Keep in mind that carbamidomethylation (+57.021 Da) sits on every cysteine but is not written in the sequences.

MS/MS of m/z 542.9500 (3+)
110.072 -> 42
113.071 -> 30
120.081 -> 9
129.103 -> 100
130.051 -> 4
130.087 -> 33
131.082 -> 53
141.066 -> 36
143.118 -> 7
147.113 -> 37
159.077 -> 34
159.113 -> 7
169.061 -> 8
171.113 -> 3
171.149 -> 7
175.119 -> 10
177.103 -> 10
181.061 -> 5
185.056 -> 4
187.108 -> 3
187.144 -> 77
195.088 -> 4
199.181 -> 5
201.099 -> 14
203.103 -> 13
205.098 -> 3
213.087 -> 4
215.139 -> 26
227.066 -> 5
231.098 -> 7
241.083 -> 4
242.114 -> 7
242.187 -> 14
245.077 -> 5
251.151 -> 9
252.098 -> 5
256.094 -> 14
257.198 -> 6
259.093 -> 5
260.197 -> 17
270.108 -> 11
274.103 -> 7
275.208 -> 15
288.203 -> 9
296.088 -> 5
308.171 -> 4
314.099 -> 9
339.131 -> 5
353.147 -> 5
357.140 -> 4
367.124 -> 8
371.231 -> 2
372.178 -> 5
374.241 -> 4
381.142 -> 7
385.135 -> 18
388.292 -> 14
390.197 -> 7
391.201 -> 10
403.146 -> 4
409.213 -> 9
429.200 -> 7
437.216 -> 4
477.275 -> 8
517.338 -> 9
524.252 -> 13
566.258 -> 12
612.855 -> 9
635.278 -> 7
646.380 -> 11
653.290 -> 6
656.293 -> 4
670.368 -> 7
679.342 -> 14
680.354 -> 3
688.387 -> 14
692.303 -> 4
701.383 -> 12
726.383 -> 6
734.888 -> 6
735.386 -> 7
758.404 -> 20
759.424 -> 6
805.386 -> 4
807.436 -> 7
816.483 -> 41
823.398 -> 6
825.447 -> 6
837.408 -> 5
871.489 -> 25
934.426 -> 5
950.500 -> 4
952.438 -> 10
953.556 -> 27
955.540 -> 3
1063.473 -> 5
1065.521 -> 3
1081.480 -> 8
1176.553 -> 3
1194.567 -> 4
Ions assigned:
y1+ +K	147.11
y2+ +K	275.21
y3+ +L	388.29
y4+ +E	517.34
y5+ +E	646.38
y7+ +GI	816.48
y8++ +H	477.28
y11++ +SAL	612.86
y12++ +D	670.37
y13++ +E	734.89
b2+ +GT	159.08
b4+ +ED	403.15
y1-H2O+	129.10
y1-NH3+	130.09
y2-H2O+	257.20
y6-H2O++	371.23
y13-NH3++	726.38
b2-H2O+	141.07
b3-H2O+	270.11
b4-H2O+	385.14
b7-H2O+	656.29
a2+	131.08
internal DSA-H2O	256.09
internal DSA	274.10
internal LHG	308.17
internal IEE	372.18
internal GIEE	429.20
internal HGIE	437.22
immonium H	110.07
y13++ isotope	735.39
Sequence: GTEDSALHGIEELKK (confidence 99%)
Modifications: none; Share of listed intensity explained: 46%; Bonds covered: 10 of 14; Protein's organism: Homo sapiens; Neutral mass: 1625.828 Da; Stretches of unproven order: G1-T2, S5-L7, G9-I10

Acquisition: The origin of the sample is Homo sapiens. Method used for fragmentation: HCD.